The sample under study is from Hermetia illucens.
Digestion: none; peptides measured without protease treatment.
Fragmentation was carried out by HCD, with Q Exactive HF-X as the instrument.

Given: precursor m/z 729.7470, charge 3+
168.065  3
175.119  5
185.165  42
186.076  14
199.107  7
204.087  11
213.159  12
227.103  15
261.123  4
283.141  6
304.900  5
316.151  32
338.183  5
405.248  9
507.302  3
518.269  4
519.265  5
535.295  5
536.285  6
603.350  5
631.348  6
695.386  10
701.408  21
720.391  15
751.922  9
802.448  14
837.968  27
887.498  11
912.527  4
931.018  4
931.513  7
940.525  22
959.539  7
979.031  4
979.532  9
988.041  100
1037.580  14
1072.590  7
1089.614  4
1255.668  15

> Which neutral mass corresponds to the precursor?
Neutral mass: 2186.219 Da; formula: (m/z − 1.00728) × 3.

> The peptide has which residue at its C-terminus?
R = arginine.

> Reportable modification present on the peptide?
No, none.

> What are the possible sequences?
IVGGSVATLQTAPYQASIRVR
Chance of being right: 0.99
Other candidates: none

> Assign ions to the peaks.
[(175.12, "y1"), (185.17, "a2"), (213.16, "b2"), (261.12, "int PY"), (631.35, "y11++"), (695.39, "y12++"), (751.92, "y13++"), (802.45, "y14++"), (837.97, "y15++"), (887.50, "y16++"), (931.02, "y17++"), (931.51, "y17++ isotope"), (959.54, "y18++"), (979.03, "y19-H2O++"), (979.53, "y19-NH3++"), (988.04, "y19++"), (1037.58, "y20++"), (1072.59, "y9-NH3"), (1089.61, "y9")]

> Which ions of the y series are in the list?
y1, y9, y11, y12, y13, y14, y15, y16, y17, y18, y19 and y20.

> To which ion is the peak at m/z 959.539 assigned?
m/z 959.539 is identified as y18++, representing the last 18 residues (GSVATLQTAPYQASIRVR), charge 2+.